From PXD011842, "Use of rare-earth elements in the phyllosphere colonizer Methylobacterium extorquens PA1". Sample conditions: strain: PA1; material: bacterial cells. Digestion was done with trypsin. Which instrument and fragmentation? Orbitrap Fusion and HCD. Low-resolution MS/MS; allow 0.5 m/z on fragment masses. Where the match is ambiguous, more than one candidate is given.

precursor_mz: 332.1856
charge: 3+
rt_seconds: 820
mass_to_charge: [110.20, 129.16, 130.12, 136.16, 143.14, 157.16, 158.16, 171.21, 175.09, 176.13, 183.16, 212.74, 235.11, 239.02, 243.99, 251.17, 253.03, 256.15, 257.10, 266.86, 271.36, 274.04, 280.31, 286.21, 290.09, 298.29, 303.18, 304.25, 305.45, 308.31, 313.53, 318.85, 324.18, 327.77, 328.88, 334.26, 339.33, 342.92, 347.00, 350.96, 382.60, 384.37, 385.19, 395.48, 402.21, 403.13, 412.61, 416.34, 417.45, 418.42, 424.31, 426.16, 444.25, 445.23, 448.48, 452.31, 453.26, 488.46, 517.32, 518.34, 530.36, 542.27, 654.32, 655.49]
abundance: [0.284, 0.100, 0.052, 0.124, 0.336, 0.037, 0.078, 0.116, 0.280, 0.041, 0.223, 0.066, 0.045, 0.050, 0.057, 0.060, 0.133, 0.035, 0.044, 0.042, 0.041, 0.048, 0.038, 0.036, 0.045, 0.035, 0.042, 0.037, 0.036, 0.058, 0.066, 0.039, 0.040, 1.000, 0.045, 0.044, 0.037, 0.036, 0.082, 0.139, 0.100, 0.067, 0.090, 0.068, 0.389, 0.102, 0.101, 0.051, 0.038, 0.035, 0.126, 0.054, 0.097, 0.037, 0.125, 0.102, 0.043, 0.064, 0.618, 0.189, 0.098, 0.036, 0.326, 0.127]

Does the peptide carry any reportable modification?
No modifications to list.

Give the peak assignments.
175.09: y1 +R, 402.21: y3 +QV, 517.32: y4 +D, 654.32: y5 +H, 327.77: y5^2+, 412.61: y7^2+ +GL, 448.48: y8^2+ +A, 385.19: y3-17, 143.14: a2, 171.21: b2 or b4^2+, 110.20: immonium H, 403.13: y3 isotope, 518.34: y4 isotope, 655.49: y5 isotope

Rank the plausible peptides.
VAGLHDQVR (99%)

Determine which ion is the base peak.
The ion observed at m/z 327.77 is y5^2+. It represents the last 5 residues (HDQVR), charge 2+.

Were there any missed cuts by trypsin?
It has none.

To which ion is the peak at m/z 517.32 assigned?
Peak m/z 517.32 -> y4: the last 4 residues (DQVR), charge 1+.

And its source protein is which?
Polyphosphate kinase (ppk, A0A1S1P539), residues 134 to 142.